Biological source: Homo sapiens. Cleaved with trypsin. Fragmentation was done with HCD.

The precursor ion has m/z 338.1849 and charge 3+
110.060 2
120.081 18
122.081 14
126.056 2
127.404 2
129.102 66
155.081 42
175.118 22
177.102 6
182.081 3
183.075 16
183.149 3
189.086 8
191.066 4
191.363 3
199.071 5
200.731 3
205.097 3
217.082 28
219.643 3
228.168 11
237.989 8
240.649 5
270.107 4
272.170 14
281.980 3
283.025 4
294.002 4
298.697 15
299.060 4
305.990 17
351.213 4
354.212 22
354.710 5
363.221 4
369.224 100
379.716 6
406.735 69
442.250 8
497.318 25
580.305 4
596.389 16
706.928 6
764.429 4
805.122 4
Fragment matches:
* 175.12 = y1
* 272.17 = y2
* 369.22 = y3
* 497.32 = y4
* 596.39 = y5
* 298.70 = y5^2
* 363.22 = y6^2
* 406.74 = y7^2
* 442.25 = y8^2
* 351.21 = y3-H2O
* 240.65 = y4-NH3^2
* 354.21 = y6-H2O^2
* 354.71 = y6-NH3^2
* 183.08 = b2-H2O
* 270.11 = b3-H2O
* 189.09 = internal-SE-CO
* 199.07 = internal-SE-H2O
* 217.08 = internal-SE
* 228.17 = internal-VK
Putative peptide: EASEVKPPR, near certain
Elemental formula: C43H73N13O15; Theoretical neutral mass: 1011.5349 Da; Precursor error: -2.0 ppm; Observed mass: 1011.533 Da; Order not shown by the fragments: none